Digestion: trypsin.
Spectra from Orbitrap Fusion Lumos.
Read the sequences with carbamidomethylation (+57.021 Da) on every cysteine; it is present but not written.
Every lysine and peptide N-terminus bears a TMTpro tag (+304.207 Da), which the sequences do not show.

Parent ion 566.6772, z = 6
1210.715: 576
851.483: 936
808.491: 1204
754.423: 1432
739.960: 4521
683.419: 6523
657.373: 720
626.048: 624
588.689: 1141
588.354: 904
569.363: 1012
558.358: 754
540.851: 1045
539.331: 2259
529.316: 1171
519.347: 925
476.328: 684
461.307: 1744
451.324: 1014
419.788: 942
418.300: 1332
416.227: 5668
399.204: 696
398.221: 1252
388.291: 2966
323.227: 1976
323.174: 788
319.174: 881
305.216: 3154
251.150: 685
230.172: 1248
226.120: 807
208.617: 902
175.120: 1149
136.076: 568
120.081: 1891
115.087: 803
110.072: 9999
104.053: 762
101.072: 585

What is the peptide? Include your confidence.
TKIEGLDIHFIHVKPPQLPSGR (prob. 0.99)

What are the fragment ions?
Imm-Q = 101.072; Imm-H = 110.072; Imm-F = 120.081; y1 = 175.120; y4++ = 208.617; internal-PQ = 226.120; internal-IH = 251.150; tag ion = 305.216; y3 = 319.174; internal-PPQ = 323.174; internal-IHF = 398.221; y4-NH3 = 399.204; y4 = 416.227; b2++ = 419.788; b3++ = 476.328; y5 = 529.316; b9+++ = 539.331; b4++ = 540.851; b5++ = 569.363; b10+++ = 588.354; b10+++ isotope = 588.689; b11+++ = 626.048; y6 = 657.373; b7++ = 683.419; b8++ = 739.960; y7 = 754.423; b9++ = 808.491; y8 = 851.483

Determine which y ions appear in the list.
y1, y3, y4, y5, y6, y7 and y8.

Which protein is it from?
Epoxide hydrolase 1 (Ephx1, Q9D379), residues 118 to 139.